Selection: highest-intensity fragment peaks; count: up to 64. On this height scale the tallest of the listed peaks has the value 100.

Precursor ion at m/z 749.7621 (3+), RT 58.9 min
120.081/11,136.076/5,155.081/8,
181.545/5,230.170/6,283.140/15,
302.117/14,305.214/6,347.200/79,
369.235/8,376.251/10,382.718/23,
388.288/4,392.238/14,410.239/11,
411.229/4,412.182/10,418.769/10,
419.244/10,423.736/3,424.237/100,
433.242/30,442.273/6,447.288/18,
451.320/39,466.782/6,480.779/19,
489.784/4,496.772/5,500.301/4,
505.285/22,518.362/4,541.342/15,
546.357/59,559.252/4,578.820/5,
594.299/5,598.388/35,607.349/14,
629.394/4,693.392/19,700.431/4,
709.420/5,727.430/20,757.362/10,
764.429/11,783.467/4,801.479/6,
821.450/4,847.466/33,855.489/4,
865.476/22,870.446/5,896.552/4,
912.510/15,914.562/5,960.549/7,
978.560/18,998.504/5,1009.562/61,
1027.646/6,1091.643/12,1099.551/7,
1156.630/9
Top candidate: (+304.21)-AAVM(+15.99)ATLLFPGQEFK(+304.21), 0.99
Mass error: +0.7 ppm
Explained intensity: 55%
Bonds covered: 14 of 14
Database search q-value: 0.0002
Taxon: Mus musculus
Order not shown by the fragments: none
Fragment assignments: 120.081 (imm(F)) | 155.081 (internal-PG) | 283.140 (internal-PGQ) | 305.214 (tag ion) | 376.251 (b1) | 412.182 (internal-PGQE) | 419.244 (y4-H2O++) | 447.288 (b2) | 451.320 (y1) | 496.772 (y6-NH3++) | 505.285 (y6++) | 518.362 (a3) | 546.357 (b3) | 559.252 (internal-PGQEF) | 578.820 (y7++) | 598.388 (y2) | 629.394 (b4-CH4SO) | 693.392 (b4) | 700.431 (b5-CH4SO) | 709.420 (y3-H2O) | 727.430 (y3) | 764.429 (b5) | 801.479 (b6-CH4SO) | 847.466 (b6-H2O) | 855.489 (y4) | 865.476 (b6) | 912.510 (y5) | 914.562 (b7-CH4SO) | 960.549 (b7-H2O) | 978.560 (b7) | 1009.562 (y6) | 1027.646 (b8-CH4SO) | 1091.643 (b8) | 1156.630 (y7)

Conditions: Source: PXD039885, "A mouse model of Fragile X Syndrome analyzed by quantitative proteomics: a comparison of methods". Taxonomy: Mus musculus. Digestion of the proteins employed trypsin. Mass spectrometer: Orbitrap Eclipse. Fragmentation method: HCD.